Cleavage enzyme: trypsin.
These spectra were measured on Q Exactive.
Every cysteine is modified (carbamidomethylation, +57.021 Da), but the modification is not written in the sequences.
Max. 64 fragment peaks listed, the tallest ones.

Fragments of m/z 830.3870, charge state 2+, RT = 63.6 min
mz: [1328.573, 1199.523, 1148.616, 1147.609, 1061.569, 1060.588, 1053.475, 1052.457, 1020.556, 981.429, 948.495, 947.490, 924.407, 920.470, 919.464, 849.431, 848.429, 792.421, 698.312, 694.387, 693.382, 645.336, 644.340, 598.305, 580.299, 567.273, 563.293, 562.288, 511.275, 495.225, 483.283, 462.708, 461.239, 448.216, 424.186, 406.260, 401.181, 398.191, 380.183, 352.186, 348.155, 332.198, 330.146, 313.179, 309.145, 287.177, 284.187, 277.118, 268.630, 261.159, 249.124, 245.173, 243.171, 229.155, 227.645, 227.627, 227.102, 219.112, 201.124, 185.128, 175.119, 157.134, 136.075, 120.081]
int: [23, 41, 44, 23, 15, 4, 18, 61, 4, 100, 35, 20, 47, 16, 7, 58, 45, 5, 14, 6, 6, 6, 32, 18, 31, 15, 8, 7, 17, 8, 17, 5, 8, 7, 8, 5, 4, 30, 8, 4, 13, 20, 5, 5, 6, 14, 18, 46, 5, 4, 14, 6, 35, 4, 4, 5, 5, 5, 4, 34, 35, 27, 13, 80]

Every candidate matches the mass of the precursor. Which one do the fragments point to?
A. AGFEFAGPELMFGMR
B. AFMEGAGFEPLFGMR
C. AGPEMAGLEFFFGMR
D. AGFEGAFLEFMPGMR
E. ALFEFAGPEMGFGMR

E
How many b and y ions match? 1 for A, 3 for B, 1 for C, 1 for D and 12 for E.

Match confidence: 0.99
Marked peaks:
120.081: imm. F
157.134: a2
175.119: y1
185.128: b2
219.112: internal FA
227.102: internal PE
249.124: internal FE-CO
261.159: internal LF
277.118: internal FE
330.146: internal EFA-H2O
332.198: b3
348.155: internal EFA
424.186: internal FEF
461.239: b4
462.708: y8++
495.225: internal FEFA
567.273: y5
698.312: y6
924.407: y8
981.429: y9
1052.457: y10
1199.523: y11
1328.573: y12